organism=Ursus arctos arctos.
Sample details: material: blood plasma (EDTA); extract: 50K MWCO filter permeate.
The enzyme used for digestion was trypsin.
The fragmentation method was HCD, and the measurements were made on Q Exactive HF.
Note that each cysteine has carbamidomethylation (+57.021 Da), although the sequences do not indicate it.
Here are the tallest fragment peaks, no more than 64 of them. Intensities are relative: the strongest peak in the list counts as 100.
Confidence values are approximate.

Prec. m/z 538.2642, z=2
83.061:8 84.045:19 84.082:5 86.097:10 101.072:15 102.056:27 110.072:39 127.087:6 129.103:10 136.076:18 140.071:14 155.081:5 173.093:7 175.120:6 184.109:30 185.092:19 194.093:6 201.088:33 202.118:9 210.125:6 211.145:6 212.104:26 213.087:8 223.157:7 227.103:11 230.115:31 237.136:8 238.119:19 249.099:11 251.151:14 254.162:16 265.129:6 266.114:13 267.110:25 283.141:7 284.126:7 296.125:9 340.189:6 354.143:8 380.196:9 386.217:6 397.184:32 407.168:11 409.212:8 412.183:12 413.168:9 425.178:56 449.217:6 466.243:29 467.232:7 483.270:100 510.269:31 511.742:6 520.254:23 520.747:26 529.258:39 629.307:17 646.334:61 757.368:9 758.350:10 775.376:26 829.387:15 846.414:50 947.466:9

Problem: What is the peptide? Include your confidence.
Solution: QTAEYPRPN
Match probability: 99%

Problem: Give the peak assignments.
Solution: 84.05 imm E-H2O; 101.07 a1; 102.06 imm E; 136.08 imm Y; 155.08 TA-H2O internal; 173.09 TA internal; 201.09 AE internal; 202.12 a2; 212.10 b2-H2O; 213.09 b2-NH3; 230.12 b2; 254.16 PR internal; 283.14 b3-H2O; 284.13 b3-NH3; 386.22 y3; 412.18 b4-H2O; 413.17 b4-NH3; 466.24 y4-NH3; 483.27 y4; 529.26 prec-H2O++; 629.31 y5-NH3; 646.33 y5; 757.37 y6-H2O; 758.35 y6-NH3; 775.38 y6; 829.39 b7-NH3; 846.41 b7; 947.47 y8